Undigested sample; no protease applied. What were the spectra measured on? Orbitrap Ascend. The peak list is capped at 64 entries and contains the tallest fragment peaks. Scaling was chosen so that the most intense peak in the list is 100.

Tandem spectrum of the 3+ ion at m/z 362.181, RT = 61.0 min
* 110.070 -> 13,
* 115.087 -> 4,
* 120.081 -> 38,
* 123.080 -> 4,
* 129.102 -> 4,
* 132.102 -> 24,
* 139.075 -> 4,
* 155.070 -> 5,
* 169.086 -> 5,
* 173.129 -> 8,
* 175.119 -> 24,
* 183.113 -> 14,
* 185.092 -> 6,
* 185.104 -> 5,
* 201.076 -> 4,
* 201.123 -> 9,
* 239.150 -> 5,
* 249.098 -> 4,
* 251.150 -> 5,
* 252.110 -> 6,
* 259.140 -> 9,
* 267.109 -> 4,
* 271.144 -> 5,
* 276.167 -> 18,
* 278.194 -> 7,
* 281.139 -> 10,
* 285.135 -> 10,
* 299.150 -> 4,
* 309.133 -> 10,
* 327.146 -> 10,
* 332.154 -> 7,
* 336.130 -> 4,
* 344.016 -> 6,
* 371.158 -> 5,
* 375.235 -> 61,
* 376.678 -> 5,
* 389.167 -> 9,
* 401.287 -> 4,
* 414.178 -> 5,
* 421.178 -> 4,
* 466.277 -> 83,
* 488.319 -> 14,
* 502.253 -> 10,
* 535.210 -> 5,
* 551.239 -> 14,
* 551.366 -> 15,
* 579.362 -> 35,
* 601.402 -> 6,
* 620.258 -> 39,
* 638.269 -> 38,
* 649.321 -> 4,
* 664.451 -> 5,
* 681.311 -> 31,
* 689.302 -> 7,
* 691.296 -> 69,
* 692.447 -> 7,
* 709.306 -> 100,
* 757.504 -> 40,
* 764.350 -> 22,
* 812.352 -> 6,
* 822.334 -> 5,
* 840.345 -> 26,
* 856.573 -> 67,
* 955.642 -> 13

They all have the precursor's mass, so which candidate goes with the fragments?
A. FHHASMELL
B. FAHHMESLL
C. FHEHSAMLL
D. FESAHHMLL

C; FHEHSAMLL. b and y ions that find a matching peak: 3 for A, 2 for B, 7 for C and 3 for D.

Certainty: near certain, 99%
Peak identities: y_1+ at 132.102, b_2+ at 285.135, b_3+ at 414.178, b_4+ at 551.239, b_5+ at 638.269, b_6+ at 709.306, b_7+ at 840.345, b_5-H2O+ at 620.258, b_6-H2O+ at 691.296, b_7-H2O+ at 822.334, a_6+ at 681.311, a_7+ at 812.352, H immonium at 110.070, F immonium at 120.081
Likely co-fragmented peptide: EVVRLLVTR (3+, m/z 362.23): y_1+ at 175.119, y_2+ at 276.167, y_3+ at 375.235, y_4+ at 488.319, y_5+ at 601.402, y_6+ at 757.504, y_7+ at 856.573, y_8+ at 955.642